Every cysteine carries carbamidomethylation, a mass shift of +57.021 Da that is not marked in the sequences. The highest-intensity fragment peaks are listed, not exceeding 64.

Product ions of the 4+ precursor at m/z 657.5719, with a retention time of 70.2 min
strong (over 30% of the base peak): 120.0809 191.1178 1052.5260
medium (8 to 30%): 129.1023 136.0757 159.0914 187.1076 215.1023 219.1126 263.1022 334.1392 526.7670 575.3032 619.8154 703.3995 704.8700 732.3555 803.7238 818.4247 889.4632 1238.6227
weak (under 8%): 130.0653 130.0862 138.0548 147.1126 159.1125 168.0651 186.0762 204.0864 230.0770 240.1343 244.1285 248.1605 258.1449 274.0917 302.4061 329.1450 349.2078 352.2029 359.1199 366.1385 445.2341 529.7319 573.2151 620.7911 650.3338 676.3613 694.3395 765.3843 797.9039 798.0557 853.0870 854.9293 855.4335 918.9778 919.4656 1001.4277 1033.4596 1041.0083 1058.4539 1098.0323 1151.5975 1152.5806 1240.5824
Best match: AFDVNDEKNWGLSVYADKPETTK [confident]
Modifications: none
Cleavages seen: 19 of 22
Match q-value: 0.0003
Protein: Alpha-1-acid glycoprotein 1 (ORM1, P02763)
Location: 131-153
Taxon: Homo sapiens
Measured neutral mass: 2626.258 Da
Cleavage: one end was not made by the enzyme
Residues the ladder does not order: A1-F2, D6-E7, P19-E20
Ion assignments: 147.11 is y(1), 248.16 is y(2), 349.21 is y(3), 575.30 is y(5), 703.40 is y(6), 352.20 is y(6) 2+, 818.42 is y(7), 889.46 is y(8), 445.23 is y(8) 2+, 1052.53 is y(9), 526.77 is y(9) 2+, 1151.60 is y(10), 1238.62 is y(11), 619.82 is y(11) 2+, 676.36 is y(12) 2+, 704.87 is y(13) 2+, 797.90 is y(14) 2+, 854.93 is y(15) 2+, 918.98 is y(16) 2+, 1041.01 is y(18) 2+, 694.34 is y(18) 3+, 1098.03 is y(19) 2+, 732.36 is y(19) 3+, 765.38 is y(20) 3+, 803.72 is y(21) 3+, 219.11 is b(2), 334.14 is b(3), 1033.46 is b(9), 129.10 is y(1)-H2O, 130.09 is y(1)-NH3, 191.12 is a(2), 159.11 is int. SV-CO, 187.11 is int. SV, 215.10 is int. DV, 230.08 is int. ND, 240.13 is int. EK-H2O, 244.13 is int. DK, 258.14 is int. EK, 263.10 is int. FD, 329.15 is int. DVN, 359.12 is int. NDE, 120.08 is imm. F, 136.08 is imm. Y, 159.09 is imm. W, 855.43 is y(15) 2+ iso1

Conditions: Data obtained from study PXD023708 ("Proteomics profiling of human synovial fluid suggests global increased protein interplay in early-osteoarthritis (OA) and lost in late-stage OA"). The biological material was derived from Homo sapiens. Conditions of this sample: material: synovial fluid; clinical group: knee osteoarthritis. The protease used was trypsin. Precursors were fragmented using HCD; instrument: Q Exactive HF-X.